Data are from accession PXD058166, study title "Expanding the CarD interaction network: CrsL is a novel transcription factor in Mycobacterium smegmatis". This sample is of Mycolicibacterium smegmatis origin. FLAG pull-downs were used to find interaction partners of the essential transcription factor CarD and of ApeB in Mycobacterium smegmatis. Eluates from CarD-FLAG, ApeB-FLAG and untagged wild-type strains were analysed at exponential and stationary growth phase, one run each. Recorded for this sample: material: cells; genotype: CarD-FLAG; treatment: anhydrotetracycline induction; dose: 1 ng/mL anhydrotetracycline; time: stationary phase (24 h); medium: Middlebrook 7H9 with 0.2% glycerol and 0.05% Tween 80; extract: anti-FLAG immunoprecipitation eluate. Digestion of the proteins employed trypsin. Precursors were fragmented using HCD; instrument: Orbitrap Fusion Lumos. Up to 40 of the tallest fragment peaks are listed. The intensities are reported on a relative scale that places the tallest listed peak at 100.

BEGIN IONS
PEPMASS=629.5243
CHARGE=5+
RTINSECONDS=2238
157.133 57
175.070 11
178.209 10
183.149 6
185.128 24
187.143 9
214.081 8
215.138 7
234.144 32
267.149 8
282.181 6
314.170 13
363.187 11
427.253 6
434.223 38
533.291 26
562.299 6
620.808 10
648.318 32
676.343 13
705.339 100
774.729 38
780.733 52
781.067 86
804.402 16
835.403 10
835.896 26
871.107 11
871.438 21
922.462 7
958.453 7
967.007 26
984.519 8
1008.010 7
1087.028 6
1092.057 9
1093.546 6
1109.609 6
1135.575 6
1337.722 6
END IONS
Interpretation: AIELAGLKPTDIDHVNAHATGTNVGDVAESK (90%)
Modified residues: none
Calculated monoisotopic mass: 3142.5895 Da
Bonds covered: 13 of 30
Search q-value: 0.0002
From protein: 3-oxoacyl-[acyl-carrier-protein] synthase 2 (MSMEG_4328, A0R0B5)
Location: 294-324
Taxon: Mycolicibacterium smegmatis
Residues the ladder does not order: A1-I2, A5-D11, I12-D13, V15-N23, S30-K31
Assignments: y2 at 234.144, y3 at 363.187, y4 at 434.223, y5 at 533.291, y5(2+) at 267.149, y6 at 648.318, y7 at 705.339, y8 at 804.402, y17(2+) at 835.403, b2 at 185.128, b3 at 314.170, b4 at 427.253, b11 at 1109.609, b13 at 1337.722, b23(3+) at 780.733, b26(3+) at 871.107, a2 at 157.133, b23(3+)+i at 781.067, b26(3+)+i at 871.438